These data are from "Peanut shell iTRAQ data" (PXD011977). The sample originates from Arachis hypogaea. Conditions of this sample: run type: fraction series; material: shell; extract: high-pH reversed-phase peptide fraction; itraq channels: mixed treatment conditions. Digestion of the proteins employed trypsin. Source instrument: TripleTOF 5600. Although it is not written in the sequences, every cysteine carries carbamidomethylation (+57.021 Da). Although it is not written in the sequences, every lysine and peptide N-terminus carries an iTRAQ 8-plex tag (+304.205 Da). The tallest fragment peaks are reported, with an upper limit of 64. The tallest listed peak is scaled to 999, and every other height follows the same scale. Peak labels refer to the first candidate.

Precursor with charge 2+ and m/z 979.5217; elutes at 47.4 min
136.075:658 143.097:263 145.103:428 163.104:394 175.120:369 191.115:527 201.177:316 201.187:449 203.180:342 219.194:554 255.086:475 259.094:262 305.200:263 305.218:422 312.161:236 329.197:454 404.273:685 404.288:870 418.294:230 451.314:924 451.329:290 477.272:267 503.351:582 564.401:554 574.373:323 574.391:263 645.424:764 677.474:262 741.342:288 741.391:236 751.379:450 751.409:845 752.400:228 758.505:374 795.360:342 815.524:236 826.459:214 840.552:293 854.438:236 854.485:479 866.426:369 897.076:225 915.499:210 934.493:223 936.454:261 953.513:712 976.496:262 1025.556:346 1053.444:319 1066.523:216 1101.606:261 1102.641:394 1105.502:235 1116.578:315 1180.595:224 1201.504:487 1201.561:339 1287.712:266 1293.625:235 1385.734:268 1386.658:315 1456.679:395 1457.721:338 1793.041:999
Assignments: y1 (175.120), y3 (329.197), y7 (751.379), b1 (404.288), b2 (503.351), b3 (574.391), b4 (645.424), b5 (758.505), b6 (815.524), y3-17 (312.161), imm Y (136.075)
Sequences that fit: {"VVAALGYDNGFFAPGR": "98%"}
Mods: only the fixed ones
Formula: C84[13C]7H136N23[15N]O24
Monoisotopic mass: 1957.0365 Da
Error: -3.9 ppm
Intensity explained: 21%
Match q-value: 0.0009